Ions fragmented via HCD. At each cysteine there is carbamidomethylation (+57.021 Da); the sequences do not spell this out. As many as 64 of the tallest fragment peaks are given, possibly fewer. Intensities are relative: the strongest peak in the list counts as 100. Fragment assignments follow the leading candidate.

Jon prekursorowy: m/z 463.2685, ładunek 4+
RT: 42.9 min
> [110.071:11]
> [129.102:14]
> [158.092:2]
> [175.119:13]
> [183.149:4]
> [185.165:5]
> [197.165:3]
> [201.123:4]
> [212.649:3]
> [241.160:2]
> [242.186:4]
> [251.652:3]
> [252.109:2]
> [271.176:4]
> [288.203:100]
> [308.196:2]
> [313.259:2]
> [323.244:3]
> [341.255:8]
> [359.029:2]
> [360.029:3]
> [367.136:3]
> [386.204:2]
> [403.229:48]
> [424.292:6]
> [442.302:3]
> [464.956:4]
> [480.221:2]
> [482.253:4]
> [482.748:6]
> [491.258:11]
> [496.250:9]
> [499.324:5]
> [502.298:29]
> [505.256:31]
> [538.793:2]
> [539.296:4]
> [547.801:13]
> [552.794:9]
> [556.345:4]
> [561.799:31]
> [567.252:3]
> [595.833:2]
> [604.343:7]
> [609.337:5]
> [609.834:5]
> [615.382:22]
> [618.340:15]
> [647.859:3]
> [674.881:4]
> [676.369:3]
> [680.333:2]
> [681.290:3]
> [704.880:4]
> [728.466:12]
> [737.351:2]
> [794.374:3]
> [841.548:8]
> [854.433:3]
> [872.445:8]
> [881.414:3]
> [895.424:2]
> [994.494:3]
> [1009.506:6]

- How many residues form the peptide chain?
  Residues: 17.

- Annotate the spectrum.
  {"175.119": "y(1)", "288.203": "y(2)", "403.229": "y(3)", "502.298": "y(4)", "251.652": "y(4)^2+", "615.382": "y(5)", "308.196": "y(5)^2+", "728.466": "y(6)", "841.548": "y(7)", "604.343": "y(10)^2+", "647.859": "y(11)^2+", "676.369": "y(12)^2+", "704.880": "y(13)^2+", "242.186": "b(2)", "341.255": "b(3)", "442.302": "b(4)", "499.324": "b(5)", "556.345": "b(6)", "872.445": "b(9)", "1009.506": "b(10)", "505.256": "b(10)^2+", "561.799": "b(11)^2+", "618.340": "b(12)^2+", "674.881": "b(13)^2+", "158.092": "y(1)-NH3", "271.176": "y(2)-NH3", "386.204": "y(3)-NH3", "595.833": "y(10)-NH3^2+", "323.244": "b(3)-H2O", "424.292": "b(4)-H2O", "212.649": "b(4)-H2O^2+", "241.160": "b(5)-H2O^2+", "854.433": "b(9)-H2O", "496.250": "b(10)-H2O^2+", "552.794": "b(11)-H2O^2+", "609.337": "b(12)-H2O^2+", "313.259": "a(3)", "201.123": "int VT", "252.109": "int NH", "367.136": "int DNH", "480.221": "int DNHL", "110.071": "imm(H)", "609.834": "b(12)-H2O^2+ M+1"}

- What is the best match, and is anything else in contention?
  {"KIVTGGSDNHLILVDLR": "near certain, 99%"}

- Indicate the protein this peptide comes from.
  Serine hydroxymethyltransferase, cytosolic (SHMT1, P34896), residues 348 to 364.